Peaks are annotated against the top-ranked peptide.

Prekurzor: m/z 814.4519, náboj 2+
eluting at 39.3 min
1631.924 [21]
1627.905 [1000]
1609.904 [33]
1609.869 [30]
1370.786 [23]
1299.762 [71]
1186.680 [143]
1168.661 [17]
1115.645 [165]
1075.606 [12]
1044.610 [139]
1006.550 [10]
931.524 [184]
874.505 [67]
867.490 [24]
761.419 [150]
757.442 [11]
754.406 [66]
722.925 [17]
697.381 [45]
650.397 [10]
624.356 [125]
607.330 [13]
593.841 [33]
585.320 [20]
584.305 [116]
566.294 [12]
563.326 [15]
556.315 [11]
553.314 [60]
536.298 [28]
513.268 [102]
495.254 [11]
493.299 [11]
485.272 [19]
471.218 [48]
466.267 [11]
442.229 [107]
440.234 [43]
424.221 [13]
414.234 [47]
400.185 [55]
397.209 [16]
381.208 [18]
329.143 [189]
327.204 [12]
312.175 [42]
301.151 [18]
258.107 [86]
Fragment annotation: 312.18 [y2], 440.23 [y3], 553.31 [y4], 624.36 [y5], 761.42 [y6], 874.51 [y7], 931.52 [y8], 466.27 [y8++], 1044.61 [y9], 1115.65 [y10], 1186.68 [y11], 593.84 [y11++], 1299.76 [y12], 650.40 [y12++], 1370.79 [y13], 258.11 [b3], 329.14 [b4], 442.23 [b5], 513.27 [b6], 584.31 [b7], 697.38 [b8], 754.41 [b9], 867.49 [b10], 1075.61 [b12], 536.30 [y4-NH3], 607.33 [y5-NH3], 585.32 [y11-NH3++], 424.22 [b5-H2O], 495.25 [b6-H2O], 566.29 [b7-H2O], 301.15 [a4], 414.23 [a5], 485.27 [a6], 1627.91 [p], 327.20 [AAAI internal]
Candidate peptides:
1) DAAAIAALGLHALQHR | almost certain, 99%
Chemical formula: C71H118N24O20
Calculated mass: 1626.8954 Da
Mass error: -3.8 ppm
Intensity explained: 91%
Bond coverage: 12 of 15
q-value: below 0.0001
From protein: Amidophosphoribosyltransferase (purF, A0A0H3C8U0)
Species: Caulobacter vibrioides

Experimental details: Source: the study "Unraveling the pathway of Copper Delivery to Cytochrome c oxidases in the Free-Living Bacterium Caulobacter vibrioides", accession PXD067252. The biological source of the sample is Caulobacter vibrioides NA1000. Conditions of this sample: strain: NA1000; material: whole cells. The protein sample was treated with trypsin for digestion. Source instrument: timsTOF Pro.